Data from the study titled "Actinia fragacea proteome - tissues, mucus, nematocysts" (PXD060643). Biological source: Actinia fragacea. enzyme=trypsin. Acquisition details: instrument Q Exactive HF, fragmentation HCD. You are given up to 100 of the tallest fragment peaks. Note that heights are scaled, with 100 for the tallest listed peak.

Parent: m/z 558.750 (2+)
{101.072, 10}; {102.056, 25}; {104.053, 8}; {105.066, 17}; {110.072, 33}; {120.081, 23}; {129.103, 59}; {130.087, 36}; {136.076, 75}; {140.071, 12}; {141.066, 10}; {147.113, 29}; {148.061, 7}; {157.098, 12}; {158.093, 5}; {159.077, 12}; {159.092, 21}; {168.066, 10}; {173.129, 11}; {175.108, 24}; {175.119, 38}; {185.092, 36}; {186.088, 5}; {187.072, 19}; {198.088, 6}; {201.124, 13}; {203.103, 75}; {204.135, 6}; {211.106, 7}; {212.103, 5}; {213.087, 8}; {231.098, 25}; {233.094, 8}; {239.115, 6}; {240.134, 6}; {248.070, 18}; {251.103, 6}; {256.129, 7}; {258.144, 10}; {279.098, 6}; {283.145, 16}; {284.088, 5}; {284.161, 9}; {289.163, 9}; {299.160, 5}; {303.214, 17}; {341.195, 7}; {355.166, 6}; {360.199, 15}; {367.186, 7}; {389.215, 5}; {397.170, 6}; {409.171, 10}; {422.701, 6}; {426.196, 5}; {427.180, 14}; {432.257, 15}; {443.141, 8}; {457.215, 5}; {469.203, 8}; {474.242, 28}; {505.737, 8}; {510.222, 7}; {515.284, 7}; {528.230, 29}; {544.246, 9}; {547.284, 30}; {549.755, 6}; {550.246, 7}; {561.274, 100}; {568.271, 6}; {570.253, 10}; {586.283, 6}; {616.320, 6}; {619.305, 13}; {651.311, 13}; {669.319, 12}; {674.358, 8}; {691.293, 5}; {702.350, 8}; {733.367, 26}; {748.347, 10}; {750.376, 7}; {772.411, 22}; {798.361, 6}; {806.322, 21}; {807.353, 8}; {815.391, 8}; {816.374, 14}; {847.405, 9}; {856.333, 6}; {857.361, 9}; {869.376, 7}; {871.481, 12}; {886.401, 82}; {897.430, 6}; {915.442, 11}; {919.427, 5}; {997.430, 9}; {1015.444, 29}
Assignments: y1 175.12, y2 289.16, y3 360.20, y4 474.24, y5 561.27, y6 674.36, y8 886.40, y9 1015.44, b2 231.10, b4 443.14, y1-NH3 158.09, y4-NH3 457.22, y5-NH3 544.25, y8-NH3 869.38, y9-H2O 997.43, b2-H2O 213.09, a2 203.10, imm. E 102.06
Best candidate: TEN(-17.03)DLSNANR, 0.75; or none of these, 0.25